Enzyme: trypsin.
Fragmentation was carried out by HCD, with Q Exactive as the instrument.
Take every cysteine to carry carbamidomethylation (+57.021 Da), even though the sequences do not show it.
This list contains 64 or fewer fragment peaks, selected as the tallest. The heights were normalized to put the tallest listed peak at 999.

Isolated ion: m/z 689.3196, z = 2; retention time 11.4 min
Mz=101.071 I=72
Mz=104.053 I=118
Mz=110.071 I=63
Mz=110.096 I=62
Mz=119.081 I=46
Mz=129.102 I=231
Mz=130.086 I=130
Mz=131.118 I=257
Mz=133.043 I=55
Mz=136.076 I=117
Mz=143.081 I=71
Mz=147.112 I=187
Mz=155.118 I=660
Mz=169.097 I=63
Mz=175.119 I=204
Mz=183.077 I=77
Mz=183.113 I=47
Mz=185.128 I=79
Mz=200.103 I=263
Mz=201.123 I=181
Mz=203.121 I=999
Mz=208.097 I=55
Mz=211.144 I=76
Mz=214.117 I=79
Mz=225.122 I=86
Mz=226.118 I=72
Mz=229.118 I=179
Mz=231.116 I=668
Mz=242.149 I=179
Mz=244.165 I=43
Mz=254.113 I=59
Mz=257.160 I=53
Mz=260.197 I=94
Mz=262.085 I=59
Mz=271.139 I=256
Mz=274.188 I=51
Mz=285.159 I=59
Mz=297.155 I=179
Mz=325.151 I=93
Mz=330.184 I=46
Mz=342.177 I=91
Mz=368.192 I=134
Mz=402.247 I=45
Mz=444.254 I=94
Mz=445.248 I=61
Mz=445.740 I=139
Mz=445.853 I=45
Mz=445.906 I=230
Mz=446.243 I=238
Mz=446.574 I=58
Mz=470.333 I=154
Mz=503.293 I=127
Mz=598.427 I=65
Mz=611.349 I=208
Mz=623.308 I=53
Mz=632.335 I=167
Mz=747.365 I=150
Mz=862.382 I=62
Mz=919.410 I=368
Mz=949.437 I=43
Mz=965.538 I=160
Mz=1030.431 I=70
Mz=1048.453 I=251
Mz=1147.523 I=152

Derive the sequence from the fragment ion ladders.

The precursor ion (m/z 689.3196, charge 2+) has a neutral mass of 1376.625 Da.

y series, reading in from the C-terminus, initial value water plus a proton (19.018):
y1 175.119: +156.101 = R
y2 274.188: +99.069 = V
y3 402.247: +128.059 = Q
y4 503.293: +101.046 = T
y5 632.335: +129.042 = E
y6 747.365: +115.030 = D
y7 862.382: +115.017 = D
y8 919.410: +57.028 = G
y9 1048.453: +129.043 = E
y10 1147.523: +99.070 = V
From the last y ion to the intact peptide (MH+): 230.11 = a gap that could be E + T, or M + V

b-ion series, N-terminus onward, starting at 1.007 (a proton):
b2 231.116: +230.109 = a gap that could be E + T, or M + V
b3 330.184: +99.068 = V

Partial sequence: {230.109}VEGDDETQVR.

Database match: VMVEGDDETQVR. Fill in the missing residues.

The gap of 230.109 is VM, calculated 230.109.
The whole peptide comes to 1376.624 Da, against 1376.625 measured.

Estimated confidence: almost certain, 99%
Annotated peaks: 175.12 = y(1), 274.19 = y(2), 402.25 = y(3), 503.29 = y(4), 632.34 = y(5), 747.37 = y(6), 862.38 = y(7), 919.41 = y(8), 1048.45 = y(9), 1147.52 = y(10), 231.12 = b(2), 330.18 = b(3), 257.16 = y(2)-NH3, 203.12 = a(2), 101.07 = imm. Q, 104.05 = imm. M